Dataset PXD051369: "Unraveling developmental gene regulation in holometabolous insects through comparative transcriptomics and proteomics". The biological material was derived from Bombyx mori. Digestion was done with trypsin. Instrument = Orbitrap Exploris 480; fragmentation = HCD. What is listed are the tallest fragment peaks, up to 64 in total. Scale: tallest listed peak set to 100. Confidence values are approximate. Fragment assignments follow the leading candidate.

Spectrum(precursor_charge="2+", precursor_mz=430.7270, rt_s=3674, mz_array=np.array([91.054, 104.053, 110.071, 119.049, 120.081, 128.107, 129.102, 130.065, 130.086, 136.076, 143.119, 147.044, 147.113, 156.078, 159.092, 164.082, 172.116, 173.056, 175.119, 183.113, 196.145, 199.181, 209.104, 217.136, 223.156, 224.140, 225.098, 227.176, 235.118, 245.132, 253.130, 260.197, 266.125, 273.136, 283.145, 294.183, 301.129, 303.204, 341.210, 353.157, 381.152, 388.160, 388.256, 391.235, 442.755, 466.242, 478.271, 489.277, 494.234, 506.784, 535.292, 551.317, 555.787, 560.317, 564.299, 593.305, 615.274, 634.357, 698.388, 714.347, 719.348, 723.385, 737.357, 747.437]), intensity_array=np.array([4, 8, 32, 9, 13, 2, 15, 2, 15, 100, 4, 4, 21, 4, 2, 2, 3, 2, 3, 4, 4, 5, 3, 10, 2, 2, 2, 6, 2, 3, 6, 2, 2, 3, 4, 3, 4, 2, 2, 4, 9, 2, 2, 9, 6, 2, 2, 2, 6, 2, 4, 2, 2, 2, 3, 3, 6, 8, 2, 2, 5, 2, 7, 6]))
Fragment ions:
y1 +K: 147.113
y3 +GV: 303.204
y4 +W: 489.277
y5 +A: 560.317
y6 +Y: 723.385
b2 +HY: 301.129
b5 +AWG: 615.274
b6 +V: 714.347
y1-H2O: 129.102
y1-NH3: 130.086
a2: 273.136
imm. H: 110.071
imm. Y: 136.076
imm. W: 159.092
Peptide call: HYAWGVK
Est. probability: 99%
Mass error: +6.2 ppm
Intensity explained: 50%
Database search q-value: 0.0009
Neutral mass: 859.439 Da
Termini: one end was not made by the enzyme
Residues the ladder does not order: none